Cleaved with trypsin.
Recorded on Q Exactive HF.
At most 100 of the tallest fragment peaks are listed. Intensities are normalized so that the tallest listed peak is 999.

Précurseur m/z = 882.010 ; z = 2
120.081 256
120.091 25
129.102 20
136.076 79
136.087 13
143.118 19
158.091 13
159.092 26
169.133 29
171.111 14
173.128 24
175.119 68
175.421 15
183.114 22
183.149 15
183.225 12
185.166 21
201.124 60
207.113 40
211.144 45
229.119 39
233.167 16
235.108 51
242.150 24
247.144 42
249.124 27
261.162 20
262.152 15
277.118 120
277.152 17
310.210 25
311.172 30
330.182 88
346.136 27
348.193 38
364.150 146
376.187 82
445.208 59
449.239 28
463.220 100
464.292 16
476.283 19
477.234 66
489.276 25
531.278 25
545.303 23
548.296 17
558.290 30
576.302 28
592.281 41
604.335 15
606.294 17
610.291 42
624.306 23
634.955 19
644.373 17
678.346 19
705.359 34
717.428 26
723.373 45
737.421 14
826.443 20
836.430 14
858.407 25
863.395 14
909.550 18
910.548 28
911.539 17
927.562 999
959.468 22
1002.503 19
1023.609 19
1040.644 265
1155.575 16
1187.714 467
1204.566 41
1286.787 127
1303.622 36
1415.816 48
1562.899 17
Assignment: ISFEVFLPILQTISR
Est. probability: 0.99
Mods: none
Calculated monoisotopic mass: 1762.0029 Da
Residues whose order the peaks leave open: I1-S2, P8-I9, T12-I13
Peak assignments:
- 175.119: y1
- 262.152: y2
- 476.283: y4
- 604.335: y5
- 717.428: y6
- 927.562: y8
- 464.292: y8(2+)
- 1040.644: y9
- 1187.714: y10
- 1286.787: y11
- 1415.816: y12
- 1562.899: y13
- 201.124: b2
- 348.193: b3
- 477.234: b4
- 576.302: b5
- 723.373: b6
- 158.091: y1-NH3
- 909.550: y8-H2O
- 910.548: y8-NH3
- 1023.609: y9-NH3
- 183.114: b2-H2O
- 330.182: b3-H2O
- 558.290: b5-H2O
- 705.359: b6-H2O
- 173.128: a2
- 449.239: a4
- 183.149: internal LP-CO
- 207.113: internal SF-CO
- 211.144: internal LP
- 229.119: internal EV
- 233.167: internal FL-CO
- 235.108: internal SF
- 242.150: internal LQ
- 247.144: internal VF
- 249.124: internal FE-CO
- 261.162: internal FL
- 277.118: internal FE
- 364.150: internal SFE
- 376.187: internal FEV
- 463.220: internal SFEV
- 120.081: Imm-F